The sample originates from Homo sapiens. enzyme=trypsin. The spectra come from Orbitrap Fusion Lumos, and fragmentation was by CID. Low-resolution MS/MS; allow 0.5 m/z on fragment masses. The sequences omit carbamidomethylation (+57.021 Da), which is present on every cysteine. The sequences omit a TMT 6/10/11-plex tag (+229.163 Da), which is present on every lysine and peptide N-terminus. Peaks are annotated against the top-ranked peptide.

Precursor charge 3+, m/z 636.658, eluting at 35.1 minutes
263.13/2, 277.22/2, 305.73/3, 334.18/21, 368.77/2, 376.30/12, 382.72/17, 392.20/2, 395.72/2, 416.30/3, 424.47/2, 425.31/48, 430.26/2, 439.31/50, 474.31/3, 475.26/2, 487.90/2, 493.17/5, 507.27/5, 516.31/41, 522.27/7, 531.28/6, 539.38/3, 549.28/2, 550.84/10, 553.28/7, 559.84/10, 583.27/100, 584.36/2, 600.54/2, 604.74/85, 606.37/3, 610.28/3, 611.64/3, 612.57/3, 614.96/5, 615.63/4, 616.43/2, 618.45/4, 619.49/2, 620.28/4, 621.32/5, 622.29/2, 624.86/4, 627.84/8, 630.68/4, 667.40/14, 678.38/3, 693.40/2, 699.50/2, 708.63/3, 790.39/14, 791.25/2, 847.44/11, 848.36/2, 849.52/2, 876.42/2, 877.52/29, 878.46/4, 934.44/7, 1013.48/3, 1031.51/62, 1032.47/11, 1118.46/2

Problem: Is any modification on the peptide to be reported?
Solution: Nope.

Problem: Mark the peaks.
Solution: y10 at 1031.51 | b7 2+ at 439.31 | y10 2+ at 516.31 | b7 at 877.52 | b5 2+ at 334.18 | b6 2+ at 382.72 | b5 at 667.40 | y7 at 790.39 | y10 iso1 at 1032.47 | y8 at 847.44 | b10-H2O 2+ at 550.84 | b10 2+ at 559.84 | b3 at 553.28 | y9 at 934.44 | b9 2+ at 531.28 | y4 at 493.17 | y12 2+ at 621.32 | b7 iso1 at 878.46 | b2 at 416.30 | y10-H2O at 1013.48 | b4 at 610.28 | y14 2+ at 678.38 | b4 2+ at 305.73 | y5 at 606.37 | b13 2+ at 708.63 | a7 at 849.52 | y7 2+ at 395.72 | y7 iso1 at 791.25 | b10 at 1118.46 | y3 at 392.20 | y8 iso1 at 848.36

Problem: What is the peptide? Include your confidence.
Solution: EGHGGPLPSGPSLTGCR [secure]

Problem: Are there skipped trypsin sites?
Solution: No site was missed.

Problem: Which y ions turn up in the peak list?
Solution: y3, y4, y5, y7, y8, y9, y10, y12 and y14.